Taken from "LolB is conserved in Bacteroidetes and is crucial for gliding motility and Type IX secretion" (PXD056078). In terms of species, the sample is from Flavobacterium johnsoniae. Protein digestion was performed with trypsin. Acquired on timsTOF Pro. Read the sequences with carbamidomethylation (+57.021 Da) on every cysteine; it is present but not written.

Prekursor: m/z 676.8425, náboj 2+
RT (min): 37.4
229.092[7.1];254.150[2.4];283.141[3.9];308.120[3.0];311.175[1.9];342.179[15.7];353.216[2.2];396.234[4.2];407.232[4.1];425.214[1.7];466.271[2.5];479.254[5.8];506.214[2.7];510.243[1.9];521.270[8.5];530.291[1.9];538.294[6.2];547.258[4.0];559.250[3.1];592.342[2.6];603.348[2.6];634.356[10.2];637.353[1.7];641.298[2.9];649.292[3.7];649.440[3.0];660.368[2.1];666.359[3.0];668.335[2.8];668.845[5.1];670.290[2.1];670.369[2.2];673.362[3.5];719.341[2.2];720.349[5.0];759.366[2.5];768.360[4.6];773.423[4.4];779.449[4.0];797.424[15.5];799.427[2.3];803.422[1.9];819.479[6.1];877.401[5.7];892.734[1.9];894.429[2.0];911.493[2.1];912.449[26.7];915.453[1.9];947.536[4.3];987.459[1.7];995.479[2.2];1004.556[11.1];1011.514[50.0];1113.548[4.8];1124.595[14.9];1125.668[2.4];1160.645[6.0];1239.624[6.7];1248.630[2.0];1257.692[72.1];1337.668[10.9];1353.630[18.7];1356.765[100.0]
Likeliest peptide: NNIVDYINYPK (confident, 99%)
Modifications: none | Elemental formula: C62H93N15O19 | Calculated mass: 1351.6772 Da | Error: -5.0 ppm | Bond coverage: 7 of 10 | Order taken from the database: Y9-K11
Peak assignments: {"407.232": "y3", "521.270": "y4", "634.356": "y5", "797.424": "y6", "912.449": "y7", "1011.514": "y8", "1124.595": "y9", "229.092": "b2", "342.179": "b3", "719.341": "b6", "894.429": "y7-H2O", "668.335": "precursor-NH3(2+)"}